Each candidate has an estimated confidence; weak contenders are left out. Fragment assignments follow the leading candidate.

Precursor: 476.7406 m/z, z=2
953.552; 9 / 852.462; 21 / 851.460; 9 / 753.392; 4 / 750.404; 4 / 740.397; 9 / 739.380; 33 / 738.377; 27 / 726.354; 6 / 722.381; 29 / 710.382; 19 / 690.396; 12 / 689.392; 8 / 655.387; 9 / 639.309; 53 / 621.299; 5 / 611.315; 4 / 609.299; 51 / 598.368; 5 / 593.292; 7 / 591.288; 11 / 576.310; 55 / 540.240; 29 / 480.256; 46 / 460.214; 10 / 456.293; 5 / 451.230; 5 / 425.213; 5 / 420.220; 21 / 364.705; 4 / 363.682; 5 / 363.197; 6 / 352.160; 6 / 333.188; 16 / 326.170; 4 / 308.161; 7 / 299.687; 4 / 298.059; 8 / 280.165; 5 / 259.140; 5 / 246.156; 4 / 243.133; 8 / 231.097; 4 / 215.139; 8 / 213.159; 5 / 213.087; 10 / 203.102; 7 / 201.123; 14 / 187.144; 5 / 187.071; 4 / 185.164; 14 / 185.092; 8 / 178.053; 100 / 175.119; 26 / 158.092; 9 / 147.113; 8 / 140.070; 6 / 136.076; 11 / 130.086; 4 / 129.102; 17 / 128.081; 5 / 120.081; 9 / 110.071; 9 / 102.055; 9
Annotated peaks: 609.299: y5; 480.256: y4; 722.381: y6; 175.119: y1; 333.188: y3; 591.288: y5-H2O; 213.087: b2-H2O; 158.092: y1-NH3; 120.081: imm(F); 102.055: a1; 203.102: a2; 231.097: b2; 326.170: b3-H2O; 246.156: y2
Candidates:
1) ETLEFSAR | 0.99
Share of listed intensity explained: 27%
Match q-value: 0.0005
Order not fixed by the main ion series: E1-T2

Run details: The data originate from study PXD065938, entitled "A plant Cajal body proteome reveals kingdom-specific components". Species: Nicotiana benthamiana. The sample: material: leaf nuclear fractions and isolated Cajal bodies; extract: fluorescence-activated sorted nuclei and particles, crosslink reversed; method: label-free, Orbitrap Exploris 480, top20 HCD; pooled peak list. Proteins were cut into peptides with trypsin. Fragment peaks have been charge-reduced to 1+ wherever their charge could be determined.